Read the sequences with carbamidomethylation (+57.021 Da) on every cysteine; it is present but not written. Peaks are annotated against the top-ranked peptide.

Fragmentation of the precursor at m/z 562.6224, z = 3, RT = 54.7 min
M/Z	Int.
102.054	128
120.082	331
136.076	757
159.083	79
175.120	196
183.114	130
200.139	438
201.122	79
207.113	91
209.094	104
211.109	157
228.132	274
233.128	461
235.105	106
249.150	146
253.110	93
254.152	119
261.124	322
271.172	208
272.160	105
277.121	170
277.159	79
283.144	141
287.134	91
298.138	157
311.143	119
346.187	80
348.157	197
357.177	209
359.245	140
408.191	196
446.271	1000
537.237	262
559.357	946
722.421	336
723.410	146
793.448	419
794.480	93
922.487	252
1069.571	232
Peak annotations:
- 175.12: y1 +R
- 359.25: y3 +AL
- 446.27: y4 +S
- 559.36: y5 +L
- 722.42: y6 +Y
- 793.45: y7 +A
- 922.49: y8 +E
- 1069.57: y9 +F
- 228.13: b2 +NL
- 357.18: b3 +E
- 271.17: y2-NH3
- 211.11: b2-NH3
- 200.14: a2
- 183.11: int LS-H2O
- 201.12: int LS
- 233.13: int PY-CO
- 254.15: int LSA-H2O
- 261.12: int PY
- 272.16: int LSA
- 277.12: int FE
- 348.16: int FEA
- 408.19: int PYF
- 537.24: int EPYF
- 102.05: imm E
- 120.08: imm F
- 136.08: imm Y
Top candidate: NLEPYFEAYLSALR
Est. probability: 0.99
Modified residues: none
Molecular formula: C79H116N18O23
Precursor error: -0.4 ppm
Share of listed intensity explained: 84%
Bond coverage: 10 of 13
Protein match: Keratin 5 (KRT5, G1SPP3)
Residues: 194-207
Measured neutral mass: 1684.845 Da

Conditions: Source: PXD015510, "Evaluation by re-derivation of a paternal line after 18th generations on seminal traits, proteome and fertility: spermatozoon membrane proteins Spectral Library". The sample material stems from Oryctolagus cuniculus cuniculus. The study asks whether 18 generations of selection for daily growth in a paternal rabbit line changed seminal traits, seminal plasma and sperm proteome, and fertility, comparing two groups re-derived from vitrified embryos. This dataset is the spectral library for spermatozoon membrane proteins, built from a pool of all membrane samples. The sample: strain: paternal line R; material: spermatozoa. The sample was digested using trypsin. MS used: TripleTOF 5600.